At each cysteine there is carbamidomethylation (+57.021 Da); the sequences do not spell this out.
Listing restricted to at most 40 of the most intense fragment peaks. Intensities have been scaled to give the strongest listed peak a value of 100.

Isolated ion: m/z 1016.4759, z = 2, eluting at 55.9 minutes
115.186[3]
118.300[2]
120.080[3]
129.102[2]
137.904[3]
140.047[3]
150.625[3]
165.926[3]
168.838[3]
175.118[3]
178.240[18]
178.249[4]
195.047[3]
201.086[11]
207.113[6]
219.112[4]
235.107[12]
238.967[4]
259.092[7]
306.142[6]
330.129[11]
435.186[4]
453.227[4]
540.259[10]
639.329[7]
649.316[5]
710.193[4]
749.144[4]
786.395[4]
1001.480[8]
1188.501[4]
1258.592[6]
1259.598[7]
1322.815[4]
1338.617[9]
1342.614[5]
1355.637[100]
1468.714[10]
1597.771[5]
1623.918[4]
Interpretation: SFAEELPNE(+14.02)NTFVSFMR
Match probability: 85%
Chemical formula: C91H134N22O29S | Calculated mass: 2030.9408 Da | Error: -1.7 ppm | Explained intensity: 74% | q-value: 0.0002 | Neutral mass: 2030.937 Da | Stretches of unproven order: S1-F2, N8-E9, N10-T11, F15-M16
Fragment matches:
115.186[3] [n/a]
118.300[2] [n/a]
120.080[3] [immonium F]
129.102[2] [n/a]
137.904[3] [n/a]
140.047[3] [n/a]
150.625[3] [n/a]
165.926[3] [n/a]
168.838[3] [n/a]
175.118[3] [y1]
178.240[18] [n/a]
178.249[4] [n/a]
195.047[3] [n/a]
201.086[11] [AE internal]
207.113[6] [a2]
219.112[4] [FA internal]
235.107[12] [b2]
238.967[4] [n/a]
259.092[7] [EE internal]
306.142[6] [b3]
330.129[11] [AEE internal]
435.186[4] [b4]
453.227[4] [y3]
540.259[10] [y4]
639.329[7] [y5]
649.316[5] [n/a]
710.193[4] [n/a]
749.144[4] [n/a]
786.395[4] [y6]
1001.480[8] [y8]
1188.501[4] [n/a]
1258.592[6] [y10]
1259.598[7] [y10 13C]
1322.815[4] [n/a]
1338.617[9] [y11-NH3]
1342.614[5] [n/a]
1355.637[100] [y11]
1468.714[10] [y12]
1597.771[5] [y13]
1623.918[4] [n/a]

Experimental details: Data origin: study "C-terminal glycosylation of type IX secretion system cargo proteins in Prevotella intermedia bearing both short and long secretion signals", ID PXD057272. Sampled organism(s): Prevotella intermedia ATCC 25611 = DSM 20706. Sample conditions: strain: ATCC 25611; medium: brain-heart infusion and tryptic soy broth with hemin, vitamin K and cysteine; time: 24 h growth. enzyme=trypsin. Data were collected with HCD fragmentation on Orbitrap Fusion Lumos.